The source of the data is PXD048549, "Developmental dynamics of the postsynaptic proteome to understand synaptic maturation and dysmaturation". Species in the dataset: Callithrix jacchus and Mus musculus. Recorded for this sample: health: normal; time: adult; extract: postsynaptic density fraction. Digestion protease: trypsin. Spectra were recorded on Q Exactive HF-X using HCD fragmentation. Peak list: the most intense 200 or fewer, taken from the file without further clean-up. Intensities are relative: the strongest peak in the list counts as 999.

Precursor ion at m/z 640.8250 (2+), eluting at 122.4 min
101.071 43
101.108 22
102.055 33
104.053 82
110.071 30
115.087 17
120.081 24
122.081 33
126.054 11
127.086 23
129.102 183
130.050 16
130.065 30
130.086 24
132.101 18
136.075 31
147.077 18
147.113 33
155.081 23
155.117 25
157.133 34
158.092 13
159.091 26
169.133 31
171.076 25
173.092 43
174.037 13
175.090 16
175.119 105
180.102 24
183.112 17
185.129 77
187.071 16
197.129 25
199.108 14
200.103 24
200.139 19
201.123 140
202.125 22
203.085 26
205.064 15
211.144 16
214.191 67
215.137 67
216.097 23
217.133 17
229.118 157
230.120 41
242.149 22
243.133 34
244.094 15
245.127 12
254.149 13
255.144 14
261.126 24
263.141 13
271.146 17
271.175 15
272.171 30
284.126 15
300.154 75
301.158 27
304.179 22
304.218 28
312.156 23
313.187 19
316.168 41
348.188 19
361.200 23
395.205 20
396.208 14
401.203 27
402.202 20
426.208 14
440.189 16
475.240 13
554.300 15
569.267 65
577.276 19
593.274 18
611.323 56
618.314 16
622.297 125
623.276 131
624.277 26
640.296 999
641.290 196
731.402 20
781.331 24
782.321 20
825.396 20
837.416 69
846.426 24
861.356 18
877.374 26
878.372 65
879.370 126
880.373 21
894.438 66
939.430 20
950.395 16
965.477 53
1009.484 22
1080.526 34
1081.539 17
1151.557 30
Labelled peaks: 175.12 y1; 104.05 immonium M; 185.13 b2; 837.42 y8; 894.44 y9; 611.32 y6; 965.48 y10; 101.07 immonium Q; 316.17 b3; 157.13 a2; 102.06 immonium E; 272.17 y2; 1009.48 b11; 554.30 y5; 255.14 y2-NH3; 158.09 y1-NH3
Best candidate: IAMAGPEGPGQPR (confidence 99%)
Modifications: none
Molecular formula: C54H89N17O17S
Calculated monoisotopic mass: 1279.6343 Da
Cleavages seen: 8 of 12
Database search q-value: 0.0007
Observed mass: 1279.635 Da
Peptide ends: one end was not made by the enzyme
Residues the ladder does not order: I1-A2, P6-E7, P9-Q11